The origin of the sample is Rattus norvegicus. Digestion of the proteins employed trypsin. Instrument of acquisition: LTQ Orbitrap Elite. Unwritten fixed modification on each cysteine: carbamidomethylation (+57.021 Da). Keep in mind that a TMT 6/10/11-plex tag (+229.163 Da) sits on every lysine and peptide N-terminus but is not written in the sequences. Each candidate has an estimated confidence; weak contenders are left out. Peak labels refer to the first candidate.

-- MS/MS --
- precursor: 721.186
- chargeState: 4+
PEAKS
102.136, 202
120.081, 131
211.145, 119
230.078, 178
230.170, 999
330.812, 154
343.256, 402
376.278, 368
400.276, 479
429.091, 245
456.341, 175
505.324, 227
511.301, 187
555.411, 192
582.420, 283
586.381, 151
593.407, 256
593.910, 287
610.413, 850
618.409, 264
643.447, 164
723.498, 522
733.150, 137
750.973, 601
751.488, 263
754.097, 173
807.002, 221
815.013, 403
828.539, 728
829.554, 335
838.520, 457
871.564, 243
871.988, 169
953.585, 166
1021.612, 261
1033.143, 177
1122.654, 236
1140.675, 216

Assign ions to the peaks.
{"376.278": "y1", "505.324": "y2", "618.409": "y3", "828.539": "y5", "593.407": "y6++", "750.973": "y9++", "815.013": "y10++", "343.256": "b1", "400.276": "b2", "610.413": "b4", "723.498": "b5", "838.520": "b6", "1122.654": "b9-H2O", "582.420": "a4", "211.145": "int(PI)", "230.078": "int(DN)", "586.381": "int(EVK)", "230.170": "intact tag", "593.910": "y6++ iso1"}

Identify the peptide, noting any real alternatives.
IGPILDNSTLQSEVKPILEK, 0.99

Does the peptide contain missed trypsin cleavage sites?
Zero missed sites.

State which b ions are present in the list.
b1, b2, b4, b5 and b6.

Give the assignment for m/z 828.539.
The peak at m/z 828.539 is assigned to y5, which represents the last 5 residues (PILEK), charge 1+.

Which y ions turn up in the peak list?
y1, y2, y3, y5, y6, y9 and y10.